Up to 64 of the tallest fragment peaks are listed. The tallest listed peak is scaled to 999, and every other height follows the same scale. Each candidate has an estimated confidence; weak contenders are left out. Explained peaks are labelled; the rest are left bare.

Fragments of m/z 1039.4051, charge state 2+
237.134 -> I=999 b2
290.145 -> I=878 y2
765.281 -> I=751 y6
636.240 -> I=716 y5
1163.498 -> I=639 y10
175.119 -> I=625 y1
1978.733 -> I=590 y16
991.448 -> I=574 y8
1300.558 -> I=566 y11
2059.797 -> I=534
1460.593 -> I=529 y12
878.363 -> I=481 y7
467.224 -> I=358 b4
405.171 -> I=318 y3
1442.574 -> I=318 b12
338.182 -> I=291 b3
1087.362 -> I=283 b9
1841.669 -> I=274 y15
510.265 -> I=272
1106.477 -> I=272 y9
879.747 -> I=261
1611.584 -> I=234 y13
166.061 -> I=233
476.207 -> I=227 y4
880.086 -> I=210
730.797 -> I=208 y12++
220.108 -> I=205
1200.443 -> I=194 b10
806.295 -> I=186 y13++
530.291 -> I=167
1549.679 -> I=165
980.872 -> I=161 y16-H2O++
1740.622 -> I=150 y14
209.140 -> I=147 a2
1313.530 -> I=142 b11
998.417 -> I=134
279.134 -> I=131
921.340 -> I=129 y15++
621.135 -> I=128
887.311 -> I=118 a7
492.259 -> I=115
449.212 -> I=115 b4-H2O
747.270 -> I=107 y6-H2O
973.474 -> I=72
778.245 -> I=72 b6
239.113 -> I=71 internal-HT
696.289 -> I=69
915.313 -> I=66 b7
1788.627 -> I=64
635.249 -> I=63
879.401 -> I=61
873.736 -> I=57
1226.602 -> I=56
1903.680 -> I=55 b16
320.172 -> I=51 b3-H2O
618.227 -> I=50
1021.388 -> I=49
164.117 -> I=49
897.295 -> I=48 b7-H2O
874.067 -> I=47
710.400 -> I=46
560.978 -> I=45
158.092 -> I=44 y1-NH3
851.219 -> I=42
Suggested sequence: VHTEC(+47.98)C(+57.02)HGDLLEC(+57.02)ADDR - 0.90
Calculated mass: 2076.7935 Da
Error: +1.0 ppm
Share of listed intensity explained: 78%
Cleavages seen: 16 of 16
Source protein: Albumin (ALB, P02768)
Species: Homo sapiens
Observed mass: 2076.796 Da

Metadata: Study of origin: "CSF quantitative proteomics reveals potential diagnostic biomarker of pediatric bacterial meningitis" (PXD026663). The specimen is from Homo sapiens. The digestion used trypsin. Acquired on Q Exactive. Where isotope peaks gave a fragment's charge, it was converted to its singly charged m/z.